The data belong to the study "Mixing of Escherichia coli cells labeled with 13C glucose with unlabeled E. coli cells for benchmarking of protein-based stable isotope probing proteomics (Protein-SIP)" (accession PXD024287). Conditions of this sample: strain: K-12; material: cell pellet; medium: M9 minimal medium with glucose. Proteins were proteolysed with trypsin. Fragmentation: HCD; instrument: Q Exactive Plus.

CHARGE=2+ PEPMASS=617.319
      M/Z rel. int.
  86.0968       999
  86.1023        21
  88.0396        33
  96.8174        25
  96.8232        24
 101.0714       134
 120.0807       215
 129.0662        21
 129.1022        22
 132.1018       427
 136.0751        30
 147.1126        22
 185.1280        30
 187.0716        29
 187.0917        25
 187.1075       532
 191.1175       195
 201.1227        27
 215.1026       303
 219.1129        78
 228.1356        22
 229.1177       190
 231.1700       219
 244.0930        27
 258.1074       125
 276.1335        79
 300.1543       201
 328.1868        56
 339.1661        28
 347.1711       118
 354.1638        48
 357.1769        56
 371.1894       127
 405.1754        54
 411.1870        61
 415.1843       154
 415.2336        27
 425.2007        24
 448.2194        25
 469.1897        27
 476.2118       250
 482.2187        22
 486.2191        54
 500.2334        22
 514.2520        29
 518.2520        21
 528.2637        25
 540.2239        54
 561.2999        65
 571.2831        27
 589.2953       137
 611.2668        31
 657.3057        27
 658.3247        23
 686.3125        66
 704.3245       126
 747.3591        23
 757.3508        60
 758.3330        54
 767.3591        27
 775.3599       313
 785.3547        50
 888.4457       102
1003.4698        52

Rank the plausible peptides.
1. AFQELN[Deamidated]AIDVL | 0.99

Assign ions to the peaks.
86.10 Imm-L/I | 88.04 Imm-D | 101.07 Imm-Q | 120.08 Imm-F | 132.10 y1 | 185.13 internal-AI | 187.07 internal-N[Deamidated]A | 187.11 internal-DV-CO | 191.12 a2 | 201.12 internal-LN[Deamidated]-CO | 215.10 internal-DV | 219.11 b2 | 229.12 internal-LN[Deamidated] | 231.17 y2 | 258.11 internal-QE | 276.13 internal-FQ | 300.15 internal-LN[Deamidated]A | 328.19 y3-H2O | 347.17 b3 | 371.19 internal-QEL | 405.18 internal-FQE | 415.18 internal-N[Deamidated]AID | 448.22 a4 | 476.21 b4 | 486.22 internal-QELN[Deamidated] | 561.30 a5 | 571.28 b5-H2O | 589.30 b5 | 686.31 b6-H2O | 704.32 b6 | 757.35 b7-H2O | 758.33 b7-NH3 | 775.36 b7 | 888.45 b8 | 1003.47 b9